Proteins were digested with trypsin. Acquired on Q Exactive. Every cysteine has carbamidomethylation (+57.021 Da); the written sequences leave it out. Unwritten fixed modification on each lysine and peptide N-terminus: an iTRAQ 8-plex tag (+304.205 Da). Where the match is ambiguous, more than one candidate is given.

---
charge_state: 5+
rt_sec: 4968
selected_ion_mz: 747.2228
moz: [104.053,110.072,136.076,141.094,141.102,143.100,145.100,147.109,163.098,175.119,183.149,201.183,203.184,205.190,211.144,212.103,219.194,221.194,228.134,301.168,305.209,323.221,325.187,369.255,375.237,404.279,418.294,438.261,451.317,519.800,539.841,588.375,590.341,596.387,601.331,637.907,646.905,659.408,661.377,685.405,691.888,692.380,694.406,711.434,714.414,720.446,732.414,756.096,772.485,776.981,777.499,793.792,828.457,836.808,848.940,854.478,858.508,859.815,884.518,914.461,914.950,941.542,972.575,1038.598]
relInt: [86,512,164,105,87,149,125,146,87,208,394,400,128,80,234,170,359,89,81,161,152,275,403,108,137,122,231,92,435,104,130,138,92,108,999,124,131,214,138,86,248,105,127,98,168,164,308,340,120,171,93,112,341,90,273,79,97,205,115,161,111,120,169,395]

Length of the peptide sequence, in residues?
Number of residues: 27.

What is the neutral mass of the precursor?
Result 3731.078 Da; calc: (m/z − 1.00728) × 5.

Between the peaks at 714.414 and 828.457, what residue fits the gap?
Observed 114.043, residue mass 114.043, matched to asparagine (N).

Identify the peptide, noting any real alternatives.
KLNNLTFLYLDHNALESVPLNLPESLR
Reliability: near certain, 99%

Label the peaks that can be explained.
H immonium at 110.072, Y immonium at 136.076, y1 at 175.119, internal PL-28 at 183.149, internal PL at 211.144, internal LN at 228.134, y5(2+) at 301.168, internal PLN at 325.187, b1(2+) at 369.255, y3 at 375.237, y9(2+) at 519.800, b4(2+) at 539.841, b5(2+) at 596.387, y5 at 601.331, b6-18(2+) at 637.907, b6(2+) at 646.905, b12(3+) at 694.406, b7-18(2+) at 711.434, y6 at 714.414, b7(2+) at 720.446, b13(3+) at 732.414, b14(3+) at 756.096, b8(2+) at 776.981, b15(3+) at 793.792, y7 at 828.457, b16(3+) at 836.808, b9(2+) at 858.508, y8 at 941.542, b11(2+) at 972.575, y9 at 1038.598

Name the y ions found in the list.
y1, y3, y5, y6, y7, y8 and y9.